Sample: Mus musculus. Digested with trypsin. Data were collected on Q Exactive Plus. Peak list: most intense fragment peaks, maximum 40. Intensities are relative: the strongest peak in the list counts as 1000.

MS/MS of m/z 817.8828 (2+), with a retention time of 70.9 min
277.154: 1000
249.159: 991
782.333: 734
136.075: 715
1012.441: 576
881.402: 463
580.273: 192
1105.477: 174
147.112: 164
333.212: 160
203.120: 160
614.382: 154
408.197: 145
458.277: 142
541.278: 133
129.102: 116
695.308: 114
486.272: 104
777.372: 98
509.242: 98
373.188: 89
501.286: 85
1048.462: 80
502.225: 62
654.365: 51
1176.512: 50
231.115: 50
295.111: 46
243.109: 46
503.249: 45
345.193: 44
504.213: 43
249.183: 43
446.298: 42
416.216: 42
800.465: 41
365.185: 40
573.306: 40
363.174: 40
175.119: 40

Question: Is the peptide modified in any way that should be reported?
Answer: Yes, the peptide is modified: oxidation on M1.

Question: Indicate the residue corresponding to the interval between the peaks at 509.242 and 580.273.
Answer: Spacing 71.031 -> alanine (A), residue mass 71.037.

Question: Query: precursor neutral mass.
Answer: By the relation M = (m/z − 1.00728) × 2, M is 1633.751 Da.

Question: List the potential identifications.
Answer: M[Oxidation]AKLYMVSDASGSMK
ID confidence: 0.95

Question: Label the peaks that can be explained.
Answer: {"int LY": 277.154, "int LY-CO": 249.159, "y8": 782.333, "imm(Y)": 136.075, "y10": 1012.441, "y9": 881.402, "y6": 580.273, "y1": 147.112, "int MV-CO": 203.120, "int LYM": 408.197, "y1-H2O": 129.102, "y7": 695.308, "y5": 509.242, "int MV": 231.115, "int YM": 295.111, "y3": 365.185}

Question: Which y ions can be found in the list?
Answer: y1, y3, y5, y6, y7, y8, y9 and y10.

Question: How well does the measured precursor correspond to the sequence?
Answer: Compared with the calculated m/z (817.8830), the error amounts to -0.2 ppm.